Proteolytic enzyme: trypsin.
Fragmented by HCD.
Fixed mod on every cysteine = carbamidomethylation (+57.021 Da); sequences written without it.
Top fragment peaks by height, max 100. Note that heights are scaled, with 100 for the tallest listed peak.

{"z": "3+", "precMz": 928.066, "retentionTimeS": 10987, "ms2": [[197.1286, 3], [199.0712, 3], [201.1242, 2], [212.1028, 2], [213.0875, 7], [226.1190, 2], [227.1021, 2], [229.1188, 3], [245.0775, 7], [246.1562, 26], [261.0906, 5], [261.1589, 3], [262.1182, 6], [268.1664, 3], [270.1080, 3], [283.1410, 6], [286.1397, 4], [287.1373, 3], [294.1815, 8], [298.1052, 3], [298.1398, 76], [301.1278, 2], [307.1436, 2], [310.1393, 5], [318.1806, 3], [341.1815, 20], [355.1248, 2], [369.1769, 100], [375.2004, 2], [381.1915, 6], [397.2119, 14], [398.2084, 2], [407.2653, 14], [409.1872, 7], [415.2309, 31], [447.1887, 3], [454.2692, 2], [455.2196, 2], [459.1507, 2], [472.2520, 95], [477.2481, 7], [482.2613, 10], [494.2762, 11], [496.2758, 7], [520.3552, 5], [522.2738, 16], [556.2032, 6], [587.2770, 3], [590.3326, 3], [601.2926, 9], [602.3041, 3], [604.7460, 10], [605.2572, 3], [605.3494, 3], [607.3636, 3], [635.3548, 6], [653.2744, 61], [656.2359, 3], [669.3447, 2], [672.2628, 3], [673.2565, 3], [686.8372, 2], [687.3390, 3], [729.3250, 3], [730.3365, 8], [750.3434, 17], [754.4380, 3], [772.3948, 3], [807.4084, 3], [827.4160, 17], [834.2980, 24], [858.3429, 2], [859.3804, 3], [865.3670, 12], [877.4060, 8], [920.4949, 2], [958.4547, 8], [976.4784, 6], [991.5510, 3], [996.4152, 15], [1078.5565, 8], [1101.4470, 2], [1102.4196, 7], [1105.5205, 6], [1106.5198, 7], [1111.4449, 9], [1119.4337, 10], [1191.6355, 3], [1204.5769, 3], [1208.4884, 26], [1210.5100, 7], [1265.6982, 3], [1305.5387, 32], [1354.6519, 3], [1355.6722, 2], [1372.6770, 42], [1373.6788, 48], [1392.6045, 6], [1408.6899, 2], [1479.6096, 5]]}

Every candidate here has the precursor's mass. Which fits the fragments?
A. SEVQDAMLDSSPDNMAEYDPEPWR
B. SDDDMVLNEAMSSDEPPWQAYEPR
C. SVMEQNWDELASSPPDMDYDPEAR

C - SVMEQNWDELASSPPDMDYDPEAR. Per candidate, the matched b and y ions number 0 for A, 0 for B and 15 for C.

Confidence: high
Explained peaks: 246.1562 y2 | 298.1398 internal PEA | 310.1393 internal PPD | 369.1769 internal SSPP | 375.2004 y3 | 447.1887 b4 | 455.2196 y4-NH3 | 459.1507 internal PDMD | 472.2520 y4 | 556.2032 internal PPDMD | 587.2770 y5 | 604.7460 y10++ | 653.2744 y11++ | 672.2628 b6-NH3 | 750.3434 y6 | 858.3429 b7-NH3 | 865.3670 y7 | 996.4152 y8 | 1101.4470 b9-H2O | 1102.4196 b9-NH3 | 1111.4449 y9 | 1119.4337 b9 | 1208.4884 y10 | 1305.5387 y11 | 1479.6096 y13